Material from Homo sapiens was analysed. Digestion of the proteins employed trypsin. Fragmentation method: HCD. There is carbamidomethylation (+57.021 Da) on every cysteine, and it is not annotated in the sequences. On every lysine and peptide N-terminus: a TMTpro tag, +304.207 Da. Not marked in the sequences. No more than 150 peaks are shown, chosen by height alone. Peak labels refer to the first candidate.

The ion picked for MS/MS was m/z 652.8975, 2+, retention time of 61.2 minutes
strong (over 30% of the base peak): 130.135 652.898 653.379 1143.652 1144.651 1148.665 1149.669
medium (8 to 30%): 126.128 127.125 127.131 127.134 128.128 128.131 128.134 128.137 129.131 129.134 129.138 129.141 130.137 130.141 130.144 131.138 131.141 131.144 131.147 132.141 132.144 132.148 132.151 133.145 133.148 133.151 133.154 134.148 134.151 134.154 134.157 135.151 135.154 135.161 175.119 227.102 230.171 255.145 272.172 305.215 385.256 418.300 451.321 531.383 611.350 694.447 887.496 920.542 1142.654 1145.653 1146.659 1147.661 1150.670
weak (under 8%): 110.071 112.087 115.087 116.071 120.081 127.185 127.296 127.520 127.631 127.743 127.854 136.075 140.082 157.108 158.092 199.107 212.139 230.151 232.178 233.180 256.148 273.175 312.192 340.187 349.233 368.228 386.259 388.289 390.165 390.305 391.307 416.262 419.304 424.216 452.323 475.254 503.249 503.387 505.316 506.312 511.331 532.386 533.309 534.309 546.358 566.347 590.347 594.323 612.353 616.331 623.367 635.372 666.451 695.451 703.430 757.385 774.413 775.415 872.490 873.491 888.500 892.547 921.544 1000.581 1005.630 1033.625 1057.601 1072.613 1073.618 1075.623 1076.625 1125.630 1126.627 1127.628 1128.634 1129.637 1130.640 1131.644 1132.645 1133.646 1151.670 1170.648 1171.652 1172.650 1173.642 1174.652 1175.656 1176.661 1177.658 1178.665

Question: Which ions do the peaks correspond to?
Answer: y1 +R at 175.12 | y2 +P at 272.17 | y3 +I at 385.26 | y5 +PE at 611.35 | y6 +Y at 774.41 | y7 +L at 887.50 | b1 +I at 418.30 | b2 +L at 531.38 | b3 +Y at 694.45 | b5 +PE at 920.54 | b6 +I at 1033.63 | y1-H2O at 157.11 | y1-NH3 at 158.09 | y2-NH3 at 255.15 | y3-NH3 at 368.23 | y5-NH3 at 594.32 | y6-NH3 at 757.39 | a1 at 390.31 | a2 at 503.39 | a3 at 666.45 | a5 at 892.55 | a6 at 1005.63 | prec^2+ at 652.90 | int PEI at 340.19 | int YPE at 390.17 | int LYPE at 503.25 | Imm-R-NH3 at 112.09 | Imm-Y at 136.08 | cleaved tag at 305.22 | reporter ion at 126.13 | reporter ion at 127.13 | reporter ion at 127.13 | reporter ion at 127.13 | reporter ion at 128.13 | reporter ion at 128.13 | reporter ion at 128.13 | reporter ion at 128.14 | reporter ion at 129.13 | reporter ion at 129.13 | reporter ion at 129.14 | reporter ion at 129.14 | reporter ion at 130.14 | reporter ion at 130.14 | reporter ion at 130.14 | reporter ion at 130.14 | reporter ion at 131.14 | reporter ion at 131.14 | reporter ion at 131.14 | reporter ion at 131.15 | reporter ion at 132.14 | reporter ion at 132.14 | reporter ion at 132.15 | reporter ion at 132.15 | reporter ion at 133.15 | reporter ion at 133.15 | reporter ion at 133.15 | reporter ion at 133.15 | reporter ion at 134.15 | reporter ion at 134.15 | reporter ion at 134.15 | reporter ion at 134.16 | reporter ion at 135.15 | reporter ion at 135.15 | reporter ion at 135.16 | y2-NH3 13C at 256.15 | y2 13C at 273.18 | y3 13C at 386.26 | a1 13C at 391.31 | b1 13C at 419.30 | b2 13C at 532.39 | y5 13C at 612.35 | b3 13C at 695.45 | y6 13C at 775.42 | y7 13C at 888.50 | b5 13C at 921.54

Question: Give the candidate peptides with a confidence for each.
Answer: ILYPEIPR
Confidence: 99%
Also possible: none

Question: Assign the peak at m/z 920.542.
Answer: The ion observed at m/z 920.542 is b5. It represents the first 5 residues (ILYPE), charge 1+.